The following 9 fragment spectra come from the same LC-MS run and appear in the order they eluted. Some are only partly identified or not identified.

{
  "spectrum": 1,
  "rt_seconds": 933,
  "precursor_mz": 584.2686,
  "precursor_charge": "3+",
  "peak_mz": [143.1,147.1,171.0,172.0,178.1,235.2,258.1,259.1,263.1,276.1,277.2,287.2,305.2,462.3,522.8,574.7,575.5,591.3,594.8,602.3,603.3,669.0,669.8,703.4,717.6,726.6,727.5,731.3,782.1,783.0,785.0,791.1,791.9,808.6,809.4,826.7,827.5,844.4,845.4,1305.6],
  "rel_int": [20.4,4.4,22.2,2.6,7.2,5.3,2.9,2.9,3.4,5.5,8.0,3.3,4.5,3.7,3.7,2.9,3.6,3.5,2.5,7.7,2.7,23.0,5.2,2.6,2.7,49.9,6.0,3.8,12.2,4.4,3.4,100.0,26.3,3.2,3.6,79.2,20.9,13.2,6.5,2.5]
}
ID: VAEN[Deamidated]GRANESMESVEK (very likely) or VAENGRAN[Deamidated]ESMESVEK (long shot)
Localization is not certain.
Formula: C69H115N21O30S; Monoisotopic mass: 1749.7839 Da; Precursor mass error: +0.0 ppm; Share of listed intensity explained: 67%; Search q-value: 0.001
Assigned peaks for the leading candidate:
  791.1 y(14)^2
  826.7 y(15)^2
  726.6 y(13)^2
  669.0 y(12)^2
  171.0 b(2)
  143.1 a(2)
  782.1 y(14)-H2O^2
  276.1 y(2)
  147.1 y(1)
  462.3 y(4)
  809.4 y(7)
  591.3 y(5)
  258.1 y(2)-H2O

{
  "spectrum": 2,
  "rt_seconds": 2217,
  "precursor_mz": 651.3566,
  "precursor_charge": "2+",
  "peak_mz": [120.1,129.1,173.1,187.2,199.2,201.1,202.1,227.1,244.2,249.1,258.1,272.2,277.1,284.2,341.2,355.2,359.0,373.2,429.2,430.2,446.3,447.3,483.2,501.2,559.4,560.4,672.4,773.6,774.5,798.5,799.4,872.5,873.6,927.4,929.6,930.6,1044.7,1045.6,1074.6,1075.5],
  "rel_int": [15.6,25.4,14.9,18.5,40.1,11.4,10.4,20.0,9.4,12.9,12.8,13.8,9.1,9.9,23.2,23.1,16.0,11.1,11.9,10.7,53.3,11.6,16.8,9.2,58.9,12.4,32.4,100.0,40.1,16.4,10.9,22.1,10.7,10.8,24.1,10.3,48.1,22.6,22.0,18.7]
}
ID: AGEN[Deamidated]GVTIIGLTR (near certain)
Formula: C55H96N16O20; Monoisotopic mass: 1300.6987 Da; Precursor mass error: -0.0 ppm; Share of listed intensity explained: 63%; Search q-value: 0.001
Assigned peaks:
  773.6 y(7)
  559.4 y(5)
  446.3 y(4)
  1044.7 y(10)
  774.5 y(7)+i
  672.4 y(6)
  129.1 b(2)
  929.6 y(9)
  355.2 b(4)-H2O
  1045.6 y(10)+i
  872.5 y(8)
  258.1 b(3)
  560.4 y(5)+i
  429.2 y(4)-NH3
  447.3 y(4)+i
  373.2 b(4)
  430.2 b(5)
  873.6 y(8)+i
  930.6 y(9)+i
  501.2 a(6)

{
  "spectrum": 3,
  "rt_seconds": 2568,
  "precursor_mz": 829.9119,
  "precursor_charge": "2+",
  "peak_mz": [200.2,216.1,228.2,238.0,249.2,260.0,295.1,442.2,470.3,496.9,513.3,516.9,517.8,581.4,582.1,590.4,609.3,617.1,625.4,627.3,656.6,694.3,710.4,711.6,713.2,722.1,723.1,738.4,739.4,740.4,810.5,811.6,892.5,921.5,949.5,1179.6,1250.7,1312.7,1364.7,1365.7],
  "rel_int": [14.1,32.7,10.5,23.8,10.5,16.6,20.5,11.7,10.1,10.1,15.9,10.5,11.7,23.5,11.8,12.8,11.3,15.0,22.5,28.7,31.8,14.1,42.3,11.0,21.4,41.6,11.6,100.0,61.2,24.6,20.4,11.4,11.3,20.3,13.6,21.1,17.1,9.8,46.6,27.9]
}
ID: RYFGTLPGGTEANIY (near certain)
Formula: C76H111N19O23; Monoisotopic mass: 1657.8100 Da; Precursor mass error: -0.5 ppm; Share of listed intensity explained: 50%; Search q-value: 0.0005; Cleavage: one end was not made by the enzyme
Assigned peaks:
  738.4 b(6)
  739.4 b(6)+i
  1364.7 b(13)
  710.4 y(6)
  1365.7 b(13)+i
  625.4 b(5)
  1179.6 b(11)
  295.1 y(2)
  921.5 y(9)
  1250.7 b(12)
  949.5 b(9)
  590.4 b(11)^2
  609.3 y(5)
  892.5 b(8)
  711.6 y(6)+i

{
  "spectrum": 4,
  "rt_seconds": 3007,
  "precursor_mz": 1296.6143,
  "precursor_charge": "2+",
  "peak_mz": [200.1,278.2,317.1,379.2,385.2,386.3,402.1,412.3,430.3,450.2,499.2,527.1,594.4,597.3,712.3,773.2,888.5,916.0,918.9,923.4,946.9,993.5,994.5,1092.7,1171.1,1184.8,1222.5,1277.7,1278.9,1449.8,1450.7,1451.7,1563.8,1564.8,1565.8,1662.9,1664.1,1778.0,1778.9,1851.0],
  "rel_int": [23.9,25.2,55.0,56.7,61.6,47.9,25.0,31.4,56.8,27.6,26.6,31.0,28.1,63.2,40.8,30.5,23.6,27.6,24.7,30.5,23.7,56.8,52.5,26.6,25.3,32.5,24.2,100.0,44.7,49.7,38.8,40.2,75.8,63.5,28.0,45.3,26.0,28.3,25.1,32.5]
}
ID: LSGTALSNADVNGDGQVD[Dehydrated]ALDFATMK (very likely)
Formula: C109H174N30O41S; Monoisotopic mass: 2591.2173 Da; Precursor mass error: -1.3 ppm; Share of listed intensity explained: 58%; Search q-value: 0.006
Assigned peaks:
  1277.7 y(12)
  1563.8 y(15)
  1564.8 y(15)+i
  597.3 y(5)
  430.3 b(5)
  993.5 y(9)
  379.2 y(3)
  1449.8 y(14)
  1662.9 y(16)
  1278.9 y(12)+i
  712.3 y(6)
  1450.7 y(14)+i
  412.3 b(5)-H2O
  1778.0 y(17)
  450.2 y(4)
  916.0 y(18)-H2O^2
  1092.7 y(10)
  1664.1 y(16)+i
  278.2 y(2)
  1778.9 y(17)+i

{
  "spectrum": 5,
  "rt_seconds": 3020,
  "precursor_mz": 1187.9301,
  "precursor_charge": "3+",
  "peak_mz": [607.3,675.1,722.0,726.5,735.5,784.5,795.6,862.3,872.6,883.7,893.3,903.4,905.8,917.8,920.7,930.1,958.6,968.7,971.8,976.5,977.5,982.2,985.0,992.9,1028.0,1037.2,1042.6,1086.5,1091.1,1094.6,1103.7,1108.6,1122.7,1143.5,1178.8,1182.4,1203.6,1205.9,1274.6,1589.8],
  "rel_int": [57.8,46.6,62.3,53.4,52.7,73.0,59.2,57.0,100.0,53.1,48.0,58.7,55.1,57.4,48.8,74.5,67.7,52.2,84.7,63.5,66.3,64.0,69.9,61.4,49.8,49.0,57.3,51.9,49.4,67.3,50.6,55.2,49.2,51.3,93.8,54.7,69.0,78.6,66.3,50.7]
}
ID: KSVQSSDENELNM[Oxidation]PIAVITNGNSASASEILAGAVK selected as M+1 (toss-up)
Assigned peaks:
  930.1 b(17)^2
  1203.6 y(13)
  958.6 y(10)
  795.6 y(17)^2
  1042.6 y(22)^2
  1589.8 y(17)
  1122.7 b(21)^2
  1037.2 b(19)^2

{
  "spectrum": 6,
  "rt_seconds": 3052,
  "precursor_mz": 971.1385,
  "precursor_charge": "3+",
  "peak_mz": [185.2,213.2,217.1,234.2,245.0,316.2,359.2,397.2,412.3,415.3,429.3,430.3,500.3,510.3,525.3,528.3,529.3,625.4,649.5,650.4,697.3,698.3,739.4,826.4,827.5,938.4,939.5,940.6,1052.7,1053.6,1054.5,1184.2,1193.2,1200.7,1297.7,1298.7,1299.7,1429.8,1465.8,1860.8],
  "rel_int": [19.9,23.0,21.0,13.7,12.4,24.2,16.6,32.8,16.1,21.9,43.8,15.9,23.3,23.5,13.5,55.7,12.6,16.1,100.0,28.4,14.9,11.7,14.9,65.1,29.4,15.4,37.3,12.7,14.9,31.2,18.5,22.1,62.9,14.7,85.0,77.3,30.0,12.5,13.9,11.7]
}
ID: IVTDVPVTNIGDN[Deamidated]GSMPFNISNDIYSK (toss-up) or IVTDVPVTN[Deamidated]IGDNGSMPFNISNDIYSK (long shot) or IVTDVPVTNIGDNGSMPFN[Deamidated]ISNDIYSK (long shot)
Localization is not certain.
Assigned peaks for the leading candidate:
  649.5 y(11)^2
  1297.7 y(11)
  1298.7 y(11)+i
  826.4 y(7)
  528.3 b(5)
  429.3 b(4)
  939.5 y(8) or b(9)
  397.2 y(3)
  1053.6 y(9)
  827.5 y(7)+i
  510.3 y(4)
  500.3 a(5)
  213.2 b(2)
  217.1 y(2)-NH3
  185.2 a(2)
  1054.5 y(9)+i
  625.4 y(5) or b(6)
  412.3 b(4)-NH3
  430.3 b(4)+i
  739.4 y(6)
  1052.7 b(10)
  1200.7 y(10)
  1465.8 b(15)-H2O
  234.2 y(2)
  529.3 b(5)+i

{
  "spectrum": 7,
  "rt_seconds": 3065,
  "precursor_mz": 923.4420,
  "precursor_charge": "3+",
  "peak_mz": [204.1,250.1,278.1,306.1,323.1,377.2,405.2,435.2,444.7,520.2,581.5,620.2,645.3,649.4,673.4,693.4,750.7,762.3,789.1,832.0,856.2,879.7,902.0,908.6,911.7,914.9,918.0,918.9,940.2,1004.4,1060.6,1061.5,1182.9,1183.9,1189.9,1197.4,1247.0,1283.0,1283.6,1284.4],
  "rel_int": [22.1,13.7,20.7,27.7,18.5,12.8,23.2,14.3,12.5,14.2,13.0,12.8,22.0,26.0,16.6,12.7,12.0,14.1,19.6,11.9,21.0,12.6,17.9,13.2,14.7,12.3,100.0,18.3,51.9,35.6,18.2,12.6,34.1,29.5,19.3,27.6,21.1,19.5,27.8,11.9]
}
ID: [Formyl]-NYVDEIKGIASNFTGQDQDIRGDGK (very likely)
Formula: C117H182N34O44; Monoisotopic mass: 2767.3049 Da; Precursor mass error: -0.3 ppm; Share of listed intensity explained: 47%; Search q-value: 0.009
Assigned peaks:
  940.2 y(18)^2
  1004.4 y(19)^2
  1182.9 y(22)^2
  306.1 b(2)
  1197.4 b(21)^2
  405.2 b(3)
  204.1 y(2)
  645.3 y(6)
  278.1 a(2)
  1283.0 b(23)^2
  323.1 y(6)^2
  1060.6 b(9) or y(20)^2
  911.7 y(17)^2
  520.2 b(4)
  762.3 b(6)
  377.2 a(3)
  444.7 y(8)^2
  750.7 y(21)^3

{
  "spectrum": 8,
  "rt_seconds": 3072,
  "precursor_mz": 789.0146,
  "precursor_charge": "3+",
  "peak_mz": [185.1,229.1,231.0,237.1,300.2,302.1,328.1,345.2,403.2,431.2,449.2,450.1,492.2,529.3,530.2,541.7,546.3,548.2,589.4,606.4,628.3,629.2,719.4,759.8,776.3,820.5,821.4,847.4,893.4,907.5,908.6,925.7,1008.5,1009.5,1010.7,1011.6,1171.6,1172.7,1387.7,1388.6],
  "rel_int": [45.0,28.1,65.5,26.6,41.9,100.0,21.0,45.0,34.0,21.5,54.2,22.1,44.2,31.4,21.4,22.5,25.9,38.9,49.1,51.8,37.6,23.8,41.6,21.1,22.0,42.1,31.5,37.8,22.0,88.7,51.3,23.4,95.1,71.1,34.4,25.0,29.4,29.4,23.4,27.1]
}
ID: DDAFVNNAMDTYTSTLNFTD[Dehydrated]K (likely) or DDAFVNNAMDTYTSTLNFT[Dehydrated]DK (long shot)
Localization is not certain.
Assigned peaks for the leading candidate:
  302.1 b(3)
  1008.5 y(9)
  907.5 y(8)
  1009.5 y(9)+i
  231.0 b(2)
  449.2 b(4)
  606.4 y(5)
  908.6 y(8)+i
  345.2 y(3)
  492.2 y(4)
  820.5 y(7)
  719.4 y(6)
  548.2 b(5)
  847.4 b(8)
  1171.6 y(10)
  1387.7 y(12)
  450.1 b(4)+i
  776.3 b(7)
  431.2 b(4)-H2O
  759.8 y(13)^2
  328.1 y(3)-NH3

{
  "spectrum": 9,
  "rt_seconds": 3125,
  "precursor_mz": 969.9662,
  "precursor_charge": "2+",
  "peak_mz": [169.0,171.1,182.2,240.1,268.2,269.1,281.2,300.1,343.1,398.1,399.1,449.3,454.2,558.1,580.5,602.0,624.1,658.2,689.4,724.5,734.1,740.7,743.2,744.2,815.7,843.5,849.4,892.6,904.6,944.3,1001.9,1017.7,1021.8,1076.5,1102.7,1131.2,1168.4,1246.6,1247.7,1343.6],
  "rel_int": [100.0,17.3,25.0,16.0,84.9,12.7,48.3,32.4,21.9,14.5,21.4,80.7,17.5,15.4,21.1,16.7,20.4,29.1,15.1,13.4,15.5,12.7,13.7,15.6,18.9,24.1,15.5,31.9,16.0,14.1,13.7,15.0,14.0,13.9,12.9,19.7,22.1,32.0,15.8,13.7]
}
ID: GLVQNYGGDLNDLMPAVY (near certain)
Formula: C86H131N21O28S; Monoisotopic mass: 1937.9193 Da; Precursor mass error: -0.8 ppm; Share of listed intensity explained: 32%; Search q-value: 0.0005; Cleavage: one end was not made by the enzyme
Assigned peaks:
  449.3 y(4)
  281.2 y(2)
  1246.6 b(12)
  658.2 b(6)-NH3
  182.2 y(1)
  580.5 y(5)
  171.1 b(2)
  904.6 b(9)
  1247.7 b(12)+i
  1017.7 b(10)
  398.1 b(4)

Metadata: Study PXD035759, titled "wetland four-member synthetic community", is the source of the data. Experimental condition: organism: Ruminiclostridium cellulolyticum + Desulfovibrio vulgaris + Methanospirillum hungatei + Methanosaeta concilii; strain: H10 + Hildenborough + JF-1 + GP6; material: cells (quad-culture cell pellet); medium: modified VM medium with 10 g/L cellulose. The protease here was trypsin. The mass spectrometer used was LTQ Orbitrap Elite, with HCD as the fragmentation method. Expect fragment mass errors of up to 0.5 m/z.